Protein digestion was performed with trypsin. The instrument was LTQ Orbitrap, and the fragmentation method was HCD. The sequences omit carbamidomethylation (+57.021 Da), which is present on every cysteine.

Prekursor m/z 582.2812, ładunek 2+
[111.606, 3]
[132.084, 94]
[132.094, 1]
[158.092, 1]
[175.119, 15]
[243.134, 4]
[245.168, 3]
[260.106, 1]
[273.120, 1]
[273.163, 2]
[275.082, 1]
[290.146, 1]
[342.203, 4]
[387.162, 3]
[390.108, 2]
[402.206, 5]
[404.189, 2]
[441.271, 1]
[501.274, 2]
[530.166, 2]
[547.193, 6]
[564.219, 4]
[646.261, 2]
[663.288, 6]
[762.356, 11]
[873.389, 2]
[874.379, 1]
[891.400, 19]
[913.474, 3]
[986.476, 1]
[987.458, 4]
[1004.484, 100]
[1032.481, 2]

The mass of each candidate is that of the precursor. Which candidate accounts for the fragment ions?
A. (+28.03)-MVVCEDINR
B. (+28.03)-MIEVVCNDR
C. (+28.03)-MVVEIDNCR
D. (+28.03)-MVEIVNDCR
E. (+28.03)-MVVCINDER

B = (+28.03)-MIEVVCNDR. Matched b and y ion counts: 2 for A, 11 for B, 3 for C, 5 for D and 2 for E.

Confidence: 0.90
Fragment ions: 175.119 y(1); 290.146 y(2); 404.189 y(3); 564.219 y(4); 663.288 y(5); 762.356 y(6); 891.400 y(7); 1004.484 y(8); 273.163 b(2); 402.206 b(3); 501.274 b(4); 158.092 y(1)-17; 273.120 y(2)-17; 387.162 y(3)-17; 547.193 y(4)-17; 646.261 y(5)-17; 873.389 y(7)-18; 874.379 y(7)-17; 986.476 y(8)-18; 987.458 y(8)-17; 132.084 a(1); 245.168 a(2); 243.134 int. IE; 260.106 int. VC; 275.082 int. CN; 342.203 int. IEV; 390.108 int. CND; 441.271 int. IEVV